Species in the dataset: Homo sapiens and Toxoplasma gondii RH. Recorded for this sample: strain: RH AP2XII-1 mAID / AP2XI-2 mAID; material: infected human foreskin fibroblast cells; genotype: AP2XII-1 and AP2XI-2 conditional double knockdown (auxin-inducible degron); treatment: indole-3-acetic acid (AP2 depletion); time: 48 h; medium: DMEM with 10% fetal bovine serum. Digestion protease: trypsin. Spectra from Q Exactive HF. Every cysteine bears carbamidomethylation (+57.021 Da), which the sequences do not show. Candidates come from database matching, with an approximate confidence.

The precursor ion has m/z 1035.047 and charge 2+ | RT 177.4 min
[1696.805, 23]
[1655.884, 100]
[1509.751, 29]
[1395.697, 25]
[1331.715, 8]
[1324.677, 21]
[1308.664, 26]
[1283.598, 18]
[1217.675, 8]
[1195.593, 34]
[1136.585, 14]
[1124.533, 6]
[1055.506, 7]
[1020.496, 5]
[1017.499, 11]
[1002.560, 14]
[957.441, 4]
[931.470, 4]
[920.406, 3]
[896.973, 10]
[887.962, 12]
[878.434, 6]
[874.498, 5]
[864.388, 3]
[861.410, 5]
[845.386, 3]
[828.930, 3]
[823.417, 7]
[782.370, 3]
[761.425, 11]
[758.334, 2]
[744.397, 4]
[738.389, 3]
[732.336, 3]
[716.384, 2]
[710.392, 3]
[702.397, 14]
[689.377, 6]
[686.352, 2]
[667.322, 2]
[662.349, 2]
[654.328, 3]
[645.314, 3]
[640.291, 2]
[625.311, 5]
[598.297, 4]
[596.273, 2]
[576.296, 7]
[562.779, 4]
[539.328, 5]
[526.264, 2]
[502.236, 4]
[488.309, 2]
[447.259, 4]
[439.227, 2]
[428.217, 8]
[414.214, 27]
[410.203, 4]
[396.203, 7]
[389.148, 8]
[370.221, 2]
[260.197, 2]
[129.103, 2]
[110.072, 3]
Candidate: IYHPNINSQGAICLDILK (99%)
Formula: C92H149N25O27S | Monoisotopic mass: 2068.0775 Da | Intensity explained: 58% | Bonds covered: 12 of 17 | Observed mass: 2068.079 Da | Residues whose order the peaks leave open: I1-Y2, P4-N5, S8-Q9, C13-L14, L17-K18
Ion assignments:
  1655.884 y15
  1195.593 b11
  414.214 b3
  1308.664 b12
  1696.805 b15
  1002.560 y9
  887.962 y16-H2O++
  761.425 y6
  896.973 y16++
  389.148 int(CLD)
  1331.715 y12
  1217.675 y11
  396.203 b3-H2O
  1124.533 b10
  874.498 y7
  625.311 b5
  744.397 y6-NH3
  598.297 b11++
  502.236 int(ICLD)
  562.779 b10++
  738.389 b6
  110.072 imm. H
  260.197 y2
  488.309 y4
  526.264 int(PNINS)
  129.103 y1-H2O
  439.227 int(PNIN)
Probable second peptide in the scan: SLSSAINASTGNYLLESVNK, 2+, precursor 1034.54. Ions: y4 447.259, y5 576.296, y12 1324.677, y14 1509.751